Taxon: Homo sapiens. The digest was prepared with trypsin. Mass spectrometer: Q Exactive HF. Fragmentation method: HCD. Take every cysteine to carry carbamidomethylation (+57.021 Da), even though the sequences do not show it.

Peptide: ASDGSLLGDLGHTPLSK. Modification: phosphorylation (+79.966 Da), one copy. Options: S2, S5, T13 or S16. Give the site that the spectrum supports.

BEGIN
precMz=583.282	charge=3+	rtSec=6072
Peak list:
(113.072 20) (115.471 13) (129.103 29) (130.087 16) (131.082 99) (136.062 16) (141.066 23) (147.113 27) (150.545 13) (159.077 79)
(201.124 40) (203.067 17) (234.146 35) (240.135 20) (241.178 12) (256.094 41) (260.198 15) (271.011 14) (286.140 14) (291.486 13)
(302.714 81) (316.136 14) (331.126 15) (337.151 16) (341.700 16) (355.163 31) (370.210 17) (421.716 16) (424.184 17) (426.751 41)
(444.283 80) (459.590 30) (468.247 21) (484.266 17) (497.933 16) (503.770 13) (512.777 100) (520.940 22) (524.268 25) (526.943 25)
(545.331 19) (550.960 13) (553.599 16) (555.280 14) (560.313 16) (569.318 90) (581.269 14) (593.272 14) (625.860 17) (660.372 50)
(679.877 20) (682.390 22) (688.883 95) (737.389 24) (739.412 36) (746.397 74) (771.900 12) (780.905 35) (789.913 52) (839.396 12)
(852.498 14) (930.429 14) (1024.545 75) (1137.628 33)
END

The modification is assigned to S5: ASDGS(+79.97)LLGDLGHTPLSK. The ion evidence from b2 at 159.077 and b4 at 331.126 matches a modified S5 and not a modification on S2. S5 accounts for y10^2+ at 512.777, y11^2+ at 569.318 and y10 at 1024.545, which T13 cannot do. When tested against y4 at 444.283, y10^2+ at 512.777 and y11^2+ at 569.318, the placement at S5 holds and the placement at S16 does not.

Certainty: very high, 99%
Labelled peaks: 129.103 [y1-H2O], 130.087 [y1-NH3], 131.082 [a2], 141.066 [b2-H2O], 147.113 [y1], 159.077 [b2], 201.124 [int(LS)], 203.067 [int(SD)], 234.146 [y2], 256.094 [b3-H2O], 286.140 [int(LGD)], 331.126 [b4], 341.700 [y6^2+], 370.210 [y7^2+], 426.751 [y8^2+], 444.283 [y4], 484.266 [y9^2+], 503.770 [y10-H2O^2+], 512.777 [y10^2+], 545.331 [y5], 560.313 [y11-H2O^2+], 569.318 [y11^2+], 625.860 [y12^2+], 660.372 [y13-H3PO4^2+], 682.390 [y6], 688.883 [y14-H3PO4^2+], 739.412 [y7], 746.397 [y15-H3PO4^2+], 789.913 [y16-H3PO4^2+], 852.498 [y8], 1024.545 [y10], 1137.628 [y11]